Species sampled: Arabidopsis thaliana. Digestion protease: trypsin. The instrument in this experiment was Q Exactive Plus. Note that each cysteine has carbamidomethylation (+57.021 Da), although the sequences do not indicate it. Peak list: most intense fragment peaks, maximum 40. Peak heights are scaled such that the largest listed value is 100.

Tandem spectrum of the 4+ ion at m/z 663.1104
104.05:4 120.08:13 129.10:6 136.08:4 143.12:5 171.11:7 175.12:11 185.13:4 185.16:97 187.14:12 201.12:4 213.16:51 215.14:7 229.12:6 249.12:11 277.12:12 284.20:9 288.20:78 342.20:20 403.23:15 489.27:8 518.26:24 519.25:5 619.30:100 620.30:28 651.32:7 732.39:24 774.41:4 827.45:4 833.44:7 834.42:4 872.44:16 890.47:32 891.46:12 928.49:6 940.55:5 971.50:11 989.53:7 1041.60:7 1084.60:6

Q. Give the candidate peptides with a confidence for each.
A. LVEFMTGKDDKIAVLVGTITDDLR
ID confidence: confident
Lower-ranked matches: -

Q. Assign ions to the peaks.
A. 104.05 = imm M | 120.08 = imm F | 143.12 = AV-CO internal | 171.11 = AV internal | 175.12 = y(1) | 185.13 = IA internal | 185.16 = a(2) | 187.14 = TI-CO internal | 201.12 = VE-CO internal | 213.16 = b(2) | 215.14 = TI internal | 229.12 = VE internal | 249.12 = EF-CO internal | 277.12 = EF internal | 284.20 = IAV internal | 288.20 = y(2) | 342.20 = b(3) | 403.23 = y(3) | 489.27 = b(4) | 518.26 = y(4) | 619.30 = y(5) | 732.39 = y(6) | 774.41 = b(14)^2 | 833.44 = y(7) | 872.44 = y(8)-H2O | 890.47 = y(8) | 989.53 = y(9) | 1084.60 = y(10)-H2O

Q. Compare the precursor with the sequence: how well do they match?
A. Calculation gives m/z 663.1097, hence an error of +1.1 ppm.

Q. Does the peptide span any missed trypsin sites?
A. The enzyme failed to cut after K8 and K11, giving a count of 2.

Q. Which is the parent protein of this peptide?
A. Large ribosomal subunit protein eL18x (RPL18C, Q940B0), residues 67 to 90; number of other genes with the same peptide: 2.